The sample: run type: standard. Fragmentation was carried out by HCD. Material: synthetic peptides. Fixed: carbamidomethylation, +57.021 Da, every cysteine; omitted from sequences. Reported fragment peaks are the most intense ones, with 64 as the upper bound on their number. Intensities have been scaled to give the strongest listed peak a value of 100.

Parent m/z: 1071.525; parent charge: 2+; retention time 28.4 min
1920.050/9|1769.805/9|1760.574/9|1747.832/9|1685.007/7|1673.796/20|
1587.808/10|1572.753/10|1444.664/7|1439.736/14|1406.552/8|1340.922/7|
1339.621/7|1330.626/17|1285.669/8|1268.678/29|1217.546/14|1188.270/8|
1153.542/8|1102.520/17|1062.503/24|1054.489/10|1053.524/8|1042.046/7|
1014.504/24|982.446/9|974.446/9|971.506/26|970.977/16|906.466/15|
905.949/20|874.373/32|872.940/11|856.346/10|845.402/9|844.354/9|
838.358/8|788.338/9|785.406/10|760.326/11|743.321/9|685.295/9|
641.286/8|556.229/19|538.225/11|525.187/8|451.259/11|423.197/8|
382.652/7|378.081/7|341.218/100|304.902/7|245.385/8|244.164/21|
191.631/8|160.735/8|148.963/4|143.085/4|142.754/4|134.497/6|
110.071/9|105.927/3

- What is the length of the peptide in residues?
  20 residues.

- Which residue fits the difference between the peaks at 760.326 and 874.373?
  The peaks are 114.047 apart, matching asparagine (N) with residue mass 114.043.

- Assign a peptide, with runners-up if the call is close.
  ETTHSFGNPSISVSTQQPPK (confidence 0.99)

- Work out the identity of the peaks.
  y3 (341.22) | b8 (874.37) | y12 (1268.68) | y9 (971.51) | precursor-H2O++ (1062.50) | y2 (244.16) | b16 (1673.80) | y17++ (905.95) | b5 (556.23) | y14 (1439.74) | b5-H2O (538.23) | b7 (760.33) | b8-H2O (856.35) | y7 (785.41) | b6-H2O (685.30) | imm(H) (110.07) | b11-H2O (1153.54) | b13-H2O (1339.62) | b14 (1444.66)

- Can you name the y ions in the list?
  y2, y3, y7, y9, y12, y14 and y17.

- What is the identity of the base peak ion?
  That peak, m/z 341.218, is y3: the last 3 residues (PPK), charge 1+.